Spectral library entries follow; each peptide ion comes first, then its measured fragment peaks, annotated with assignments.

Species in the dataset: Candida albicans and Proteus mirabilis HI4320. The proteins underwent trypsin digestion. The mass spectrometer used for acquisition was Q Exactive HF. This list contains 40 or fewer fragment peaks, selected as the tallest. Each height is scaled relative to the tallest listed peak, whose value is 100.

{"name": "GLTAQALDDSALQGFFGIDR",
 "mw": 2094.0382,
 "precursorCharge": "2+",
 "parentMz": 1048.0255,
 "peak_mz": [143.118, 145.097, 171.113, 173.092, 175.119, 200.102, 213.159, 254.149, 271.139, 272.160, 283.139, 290.146, 296.160, 297.192, 301.151, 325.186, 343.197, 369.213, 372.188, 396.224, 411.196, 414.233, 436.218, 454.229, 460.251, 524.283, 529.271, 542.293, 607.320, 754.382, 811.407, 922.446, 939.466, 1052.551, 1123.587, 1210.620, 1325.643, 1440.677, 1553.758, 1624.789],
 "int": [38, 19, 35, 30, 100, 34, 14, 82, 21, 55, 14, 32, 13, 15, 29, 66, 22, 12, 14, 13, 15, 12, 22, 14, 44, 15, 30, 18, 41, 14, 65, 16, 41, 39, 24, 53, 38, 52, 41, 39],
 "assignment": ["a2", "int TA-CO", "b2", "int TA", "y1", "int AQ", "", "b3-H2O", "int AQA", "b3", "int TAQ-H2O", "y2", "", "", "int TAQ", "b4-H2O", "b4", "", "int TAQA", "", "", "int LTAQ", "", "b5-NH3", "y4", "b6-H2O", "", "b6", "y5", "y6", "y7", "y8-NH3", "y8", "y9", "y10", "y11", "y12", "y13", "y14", "y15"]}
Reliability: firm

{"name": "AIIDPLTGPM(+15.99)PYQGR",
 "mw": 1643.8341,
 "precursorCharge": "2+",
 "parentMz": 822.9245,
 "peak_mz": [120.081, 129.102, 130.086, 147.113, 155.093, 157.133, 159.092, 175.119, 183.149, 185.091, 185.128, 195.088, 202.083, 211.143, 213.087, 216.098, 216.215, 232.141, 249.097, 266.124, 294.180, 301.151, 305.136, 312.191, 326.171, 345.140, 361.197, 427.217, 603.296, 618.305, 620.317, 800.404, 857.425, 864.403, 921.427, 958.472, 1022.464, 1168.609, 1232.610, 1283.640],
 "int": [9, 16, 21, 16, 22, 100, 20, 18, 45, 10, 54, 21, 31, 26, 11, 15, 11, 13, 12, 21, 10, 24, 10, 15, 14, 9, 10, 9, 10, 11, 40, 27, 40, 9, 23, 35, 17, 56, 17, 13],
 "assignment": ["", "", "", "", "", "a2", "", "y1", "", "", "b2", "", "", "", "", "", "", "y2", "", "", "int PLT-H2O", "", "", "int PLT", "int IDP", "", "", "int DPLT", "y5-NH3", "", "y5", "y7-CH4SO", "y8-CH4SO", "y7", "y8", "y9-CH4SO", "y9", "y11-CH4SO", "y11", "y12-CH4SO"]}
Reliability: firm